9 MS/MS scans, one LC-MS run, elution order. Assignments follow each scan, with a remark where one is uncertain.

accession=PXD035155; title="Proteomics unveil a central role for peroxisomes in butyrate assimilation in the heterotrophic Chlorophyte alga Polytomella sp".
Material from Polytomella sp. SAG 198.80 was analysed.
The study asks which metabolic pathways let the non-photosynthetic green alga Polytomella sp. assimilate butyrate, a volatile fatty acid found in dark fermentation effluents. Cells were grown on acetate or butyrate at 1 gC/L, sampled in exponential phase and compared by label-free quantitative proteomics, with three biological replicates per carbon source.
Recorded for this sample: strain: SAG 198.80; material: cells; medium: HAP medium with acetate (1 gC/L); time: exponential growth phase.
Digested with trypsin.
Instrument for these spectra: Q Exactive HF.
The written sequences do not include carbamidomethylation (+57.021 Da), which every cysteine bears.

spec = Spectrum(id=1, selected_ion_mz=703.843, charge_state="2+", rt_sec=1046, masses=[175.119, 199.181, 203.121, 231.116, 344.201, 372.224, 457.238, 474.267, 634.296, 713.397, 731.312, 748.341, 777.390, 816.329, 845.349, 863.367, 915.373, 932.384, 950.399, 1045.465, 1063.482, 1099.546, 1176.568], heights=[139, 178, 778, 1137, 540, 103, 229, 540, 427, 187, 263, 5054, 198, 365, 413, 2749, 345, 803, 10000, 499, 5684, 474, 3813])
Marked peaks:
y1	175.12
y4	474.27
y5	634.30
y6	748.34
y7	863.37
y8	950.40
y9	1063.48
y10	1176.57
b2	231.12
b3	344.20
y4-NH3	457.24
y6-NH3	731.31
y7-H2O	845.35
y8-H2O	932.38
y9-H2O	1045.47
a2	203.12
Top candidate: MVIISN(+0.98)NCPTTR, secure, 99%

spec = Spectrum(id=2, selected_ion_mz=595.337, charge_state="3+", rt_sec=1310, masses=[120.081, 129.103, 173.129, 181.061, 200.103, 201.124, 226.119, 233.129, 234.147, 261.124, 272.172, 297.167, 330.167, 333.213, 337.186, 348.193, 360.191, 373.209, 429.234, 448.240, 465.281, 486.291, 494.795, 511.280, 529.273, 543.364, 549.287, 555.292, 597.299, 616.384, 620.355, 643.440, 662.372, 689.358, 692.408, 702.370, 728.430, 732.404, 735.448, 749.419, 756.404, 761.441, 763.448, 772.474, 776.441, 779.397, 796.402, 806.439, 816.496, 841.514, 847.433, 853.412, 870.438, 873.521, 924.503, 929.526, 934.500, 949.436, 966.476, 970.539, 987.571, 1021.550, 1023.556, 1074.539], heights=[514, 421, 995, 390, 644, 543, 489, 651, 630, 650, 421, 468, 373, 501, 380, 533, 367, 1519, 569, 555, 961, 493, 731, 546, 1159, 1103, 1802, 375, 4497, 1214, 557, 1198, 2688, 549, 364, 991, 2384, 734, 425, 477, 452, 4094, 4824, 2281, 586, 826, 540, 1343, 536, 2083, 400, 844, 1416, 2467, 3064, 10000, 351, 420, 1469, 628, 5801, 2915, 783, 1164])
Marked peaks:
y2	234.15
y3	333.21
y4	448.24
y5	549.29
y6	662.37
y7	761.44
y8	924.50
y9	1021.55
y9²⁺	511.28
b2	200.10
b7	692.41
b8	763.45
b10	1023.56
y1-H2O	129.10
a8	735.45
int(LTD)	330.17
int(PAPA)	337.19
int(PYV)	360.19
int(VLTD)	429.23
int(PAPAPY)	597.30
Top candidate: AQVKPAPAPYVLTDVSK, secure, 99%

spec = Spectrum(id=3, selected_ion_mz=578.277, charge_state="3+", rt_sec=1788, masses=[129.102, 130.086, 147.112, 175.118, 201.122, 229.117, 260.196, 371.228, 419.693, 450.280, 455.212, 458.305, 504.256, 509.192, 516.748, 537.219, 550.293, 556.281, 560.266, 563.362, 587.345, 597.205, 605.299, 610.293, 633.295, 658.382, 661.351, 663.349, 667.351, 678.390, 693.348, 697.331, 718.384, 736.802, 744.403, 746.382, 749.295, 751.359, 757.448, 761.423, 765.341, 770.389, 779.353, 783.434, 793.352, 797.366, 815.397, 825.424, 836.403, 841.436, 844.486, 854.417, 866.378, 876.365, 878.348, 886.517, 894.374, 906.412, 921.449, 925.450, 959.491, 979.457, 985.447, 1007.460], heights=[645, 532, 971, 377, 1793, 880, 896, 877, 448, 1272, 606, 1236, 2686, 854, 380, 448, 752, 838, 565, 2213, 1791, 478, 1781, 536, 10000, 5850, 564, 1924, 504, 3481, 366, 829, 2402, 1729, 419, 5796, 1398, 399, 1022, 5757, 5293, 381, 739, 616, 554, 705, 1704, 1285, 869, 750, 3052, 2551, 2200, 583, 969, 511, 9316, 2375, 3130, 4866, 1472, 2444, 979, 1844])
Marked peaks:
y1	147.11
y3	450.28
y4	563.36
y5	678.39
y6	825.42
y7	985.45
b4	504.26
b5	633.30
b6	746.38
b7	906.41
y1-H2O	129.10
y1-NH3	130.09
y6-CH4SO	761.42
a5	605.30
a6	718.38
precursor-CH4SO³⁺	556.28
Top candidate: ARFEELCM(+15.99)DLFRK via the M+2 peak, secure, 99%

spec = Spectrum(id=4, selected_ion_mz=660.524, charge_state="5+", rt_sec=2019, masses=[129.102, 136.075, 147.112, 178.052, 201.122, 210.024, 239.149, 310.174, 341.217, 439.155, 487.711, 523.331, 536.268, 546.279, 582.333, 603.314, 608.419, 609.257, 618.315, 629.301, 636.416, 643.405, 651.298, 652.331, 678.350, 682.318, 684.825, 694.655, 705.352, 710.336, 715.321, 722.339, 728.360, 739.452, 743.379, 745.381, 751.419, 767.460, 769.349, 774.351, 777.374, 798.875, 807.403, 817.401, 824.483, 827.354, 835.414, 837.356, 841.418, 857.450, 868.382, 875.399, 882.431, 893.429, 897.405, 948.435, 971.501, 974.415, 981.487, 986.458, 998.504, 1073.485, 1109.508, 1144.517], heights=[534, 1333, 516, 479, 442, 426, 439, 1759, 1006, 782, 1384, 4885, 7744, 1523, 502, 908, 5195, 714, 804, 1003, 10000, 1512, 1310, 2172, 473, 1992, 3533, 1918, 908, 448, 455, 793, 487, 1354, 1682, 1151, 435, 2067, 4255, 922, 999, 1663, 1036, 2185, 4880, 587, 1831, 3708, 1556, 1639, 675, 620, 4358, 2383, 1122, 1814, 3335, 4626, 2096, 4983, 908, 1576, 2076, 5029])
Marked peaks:
y1	147.11
y2	310.17
y4	536.27
y5	651.30
y7	837.36
y8	974.42
y8²⁺	487.71
y9	1073.49
y10	1144.52
y11²⁺	629.30
y14²⁺	807.40
y16²⁺	893.43
y18²⁺	986.46
b6	636.42
b7	767.46
b8	824.48
b9	971.50
y1-H2O	129.10
b15-NH3²⁺	777.37
a6	608.42
int(HADD)	439.16
imm. Y	136.08
Top candidate: VR(+14.02)PIGVMGM(+15.99)LDQGEGDDKLIAVHADDPEYK, outside chance, 35%

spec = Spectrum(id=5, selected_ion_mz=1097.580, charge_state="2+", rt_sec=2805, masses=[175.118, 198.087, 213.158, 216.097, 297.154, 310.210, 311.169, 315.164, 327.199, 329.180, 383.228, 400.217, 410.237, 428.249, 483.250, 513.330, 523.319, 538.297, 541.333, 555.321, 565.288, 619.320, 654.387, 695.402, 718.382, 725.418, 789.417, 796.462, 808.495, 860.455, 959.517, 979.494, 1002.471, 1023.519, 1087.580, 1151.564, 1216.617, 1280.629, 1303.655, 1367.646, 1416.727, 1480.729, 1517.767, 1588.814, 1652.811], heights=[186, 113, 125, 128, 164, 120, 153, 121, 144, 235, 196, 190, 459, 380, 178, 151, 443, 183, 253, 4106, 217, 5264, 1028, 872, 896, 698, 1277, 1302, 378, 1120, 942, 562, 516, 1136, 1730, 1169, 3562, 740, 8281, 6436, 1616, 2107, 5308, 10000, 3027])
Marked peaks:
y1	175.12
y5	619.32
y6	718.38
y7	789.42
y8	860.46
y9	1023.52
y10	1151.56
y11	1280.63
y12	1367.65
y13	1480.73
y15	1652.81
b2	213.16
b3	327.20
b4	428.25
b5	541.33
y5-CH4SO	555.32
y6-CH4SO	654.39
y7-CH4SO	725.42
y8-CH4SO	796.46
y9-CH4SO	959.52
y10-CH4SO	1087.58
y11-CH4SO	1216.62
y12-CH4SO	1303.66
y13-CH4SO	1416.73
y15-CH4SO	1588.81
b4-H2O	410.24
b5-H2O	523.32
b7-H2O	695.40
b8-H2O	808.50
int(VNT-H2O)	297.15
int(NTL-H2O)	311.17
int(VNT)	315.16
int(NTL)	329.18
int(NTLA)	400.22
Top candidate: IVNTLATLSEQYAAVPM(+15.99)LSR via the M+1 peak, secure, 98%

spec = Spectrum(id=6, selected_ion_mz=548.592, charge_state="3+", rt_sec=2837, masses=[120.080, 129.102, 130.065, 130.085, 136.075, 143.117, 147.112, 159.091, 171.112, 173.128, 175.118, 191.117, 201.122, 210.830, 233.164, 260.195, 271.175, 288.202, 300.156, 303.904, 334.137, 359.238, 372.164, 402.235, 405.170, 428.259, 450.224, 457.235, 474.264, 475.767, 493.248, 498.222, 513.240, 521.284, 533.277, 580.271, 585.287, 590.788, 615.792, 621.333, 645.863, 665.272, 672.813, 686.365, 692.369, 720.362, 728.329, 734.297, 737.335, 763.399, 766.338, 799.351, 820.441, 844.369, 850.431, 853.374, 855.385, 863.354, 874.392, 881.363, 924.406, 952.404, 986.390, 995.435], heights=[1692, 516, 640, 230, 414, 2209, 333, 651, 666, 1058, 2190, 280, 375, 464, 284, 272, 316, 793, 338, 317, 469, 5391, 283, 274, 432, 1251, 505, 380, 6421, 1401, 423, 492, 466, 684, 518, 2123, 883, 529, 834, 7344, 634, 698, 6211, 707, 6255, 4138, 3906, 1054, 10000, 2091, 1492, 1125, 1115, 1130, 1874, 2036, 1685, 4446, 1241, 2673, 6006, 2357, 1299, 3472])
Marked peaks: none
Top candidate: no reliable match

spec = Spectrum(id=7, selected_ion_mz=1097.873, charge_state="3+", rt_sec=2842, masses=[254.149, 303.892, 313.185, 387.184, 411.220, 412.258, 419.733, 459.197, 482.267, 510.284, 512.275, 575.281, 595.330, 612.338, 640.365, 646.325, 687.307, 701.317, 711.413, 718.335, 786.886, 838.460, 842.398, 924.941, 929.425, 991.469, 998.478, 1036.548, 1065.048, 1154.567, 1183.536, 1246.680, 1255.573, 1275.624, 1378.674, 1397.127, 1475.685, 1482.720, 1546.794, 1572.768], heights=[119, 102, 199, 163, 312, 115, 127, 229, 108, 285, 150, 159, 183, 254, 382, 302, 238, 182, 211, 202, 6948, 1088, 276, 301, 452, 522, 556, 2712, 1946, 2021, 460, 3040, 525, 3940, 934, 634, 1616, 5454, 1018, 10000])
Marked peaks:
y9	998.48
y11	1154.57
y12²⁺	646.33
y13	1378.67
y14	1475.69
y15	1572.77
y15²⁺	786.89
y17²⁺	924.94
y16-H2O²⁺	842.40
b6-H2O	595.33
int(GTLD)	387.18
Top candidate: LLGTLDQGAGCLEIFEPPSHGVSNAYSTSLR via the M+2 peak, outside chance, 35% / LLGTLDQ(+0.98)GAGCLEIFEPPSHGVSNAYSTSLR via the M+1 peak, outside chance, 25%
The 1 Da shift has two readings: isotope or deamidation.

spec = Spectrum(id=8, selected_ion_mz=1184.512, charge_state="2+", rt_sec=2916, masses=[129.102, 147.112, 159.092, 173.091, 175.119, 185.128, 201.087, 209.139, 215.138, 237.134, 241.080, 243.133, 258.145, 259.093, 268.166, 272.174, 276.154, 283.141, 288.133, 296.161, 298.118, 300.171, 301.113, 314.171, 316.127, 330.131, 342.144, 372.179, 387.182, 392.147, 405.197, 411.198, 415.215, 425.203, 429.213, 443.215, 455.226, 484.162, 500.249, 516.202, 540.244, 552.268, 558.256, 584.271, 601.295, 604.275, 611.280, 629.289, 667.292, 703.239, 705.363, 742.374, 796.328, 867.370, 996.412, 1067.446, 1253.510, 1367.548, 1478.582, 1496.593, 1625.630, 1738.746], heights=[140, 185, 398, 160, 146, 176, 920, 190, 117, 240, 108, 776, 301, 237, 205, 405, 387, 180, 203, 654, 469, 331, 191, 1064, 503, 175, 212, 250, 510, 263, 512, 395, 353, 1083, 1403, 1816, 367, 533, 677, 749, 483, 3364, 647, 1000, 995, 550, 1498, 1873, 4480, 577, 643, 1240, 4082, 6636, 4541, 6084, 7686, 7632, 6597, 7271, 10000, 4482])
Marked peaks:
y1	147.11
y2	276.15
y3	405.20
y4	552.27
y5	667.29
y6	796.33
y7	867.37
y8	996.41
y9	1067.45
y11	1253.51
y12	1367.55
y13	1496.59
y14	1625.63
y15	1738.75
b2	201.09
b3	314.17
b4	443.22
b5	629.29
b6	742.37
y1-H2O	129.10
y2-H2O	258.15
y3-H2O	387.18
y13-H2O	1478.58
b3-H2O	296.16
b4-H2O	425.20
b5-H2O	611.28
a2	173.09
a4	415.22
a5	601.30
int(AL)	185.13
int(LE-CO)	215.14
int(EE-H2O)	241.08
int(LE)	243.13
int(EE)	259.09
int(WL-CO)	272.17
int(EW-CO)	288.13
int(EW-H2O)	298.12
int(WL)	300.17
int(ENG)	301.11
int(EW)	316.13
int(EAE)	330.13
int(EDF)	392.15
int(LEW-H2O)	411.20
int(LEW)	429.21
int(ALEW)	500.25
int(EWLE)	558.26
imm. W	159.09
Top candidate: EALEWLEENGEAEAEDFEEK via the M+1 peak, secure, 99%

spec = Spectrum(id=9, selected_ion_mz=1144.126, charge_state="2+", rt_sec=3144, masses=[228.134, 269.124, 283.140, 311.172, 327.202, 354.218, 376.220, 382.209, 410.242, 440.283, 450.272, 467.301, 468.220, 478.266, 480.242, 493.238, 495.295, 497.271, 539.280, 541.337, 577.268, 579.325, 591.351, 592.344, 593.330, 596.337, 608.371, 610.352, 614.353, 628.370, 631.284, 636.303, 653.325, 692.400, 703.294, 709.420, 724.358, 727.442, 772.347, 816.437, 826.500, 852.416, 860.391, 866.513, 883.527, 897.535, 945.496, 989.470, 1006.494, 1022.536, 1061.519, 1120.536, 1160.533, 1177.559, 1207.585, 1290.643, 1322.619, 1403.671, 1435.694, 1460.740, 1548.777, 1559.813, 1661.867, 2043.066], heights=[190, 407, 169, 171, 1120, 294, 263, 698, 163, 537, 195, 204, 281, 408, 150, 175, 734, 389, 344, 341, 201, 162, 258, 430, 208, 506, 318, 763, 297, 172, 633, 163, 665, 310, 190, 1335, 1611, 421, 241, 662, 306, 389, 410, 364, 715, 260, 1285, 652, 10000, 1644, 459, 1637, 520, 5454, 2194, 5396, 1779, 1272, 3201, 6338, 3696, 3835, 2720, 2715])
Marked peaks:
y8	945.50
y10	1207.59
y11	1322.62
y12	1435.69
y13	1548.78
y14	1661.87
y18	2043.07
b5-NH3	493.24
int(PGN)	269.12
int(QPG)	283.14
int(PGNI)	382.21
int(PGNILL)	608.37
Top candidate: LQPGNILLLDFDEGRLVEDK via the M+3 peak, favoured, 80%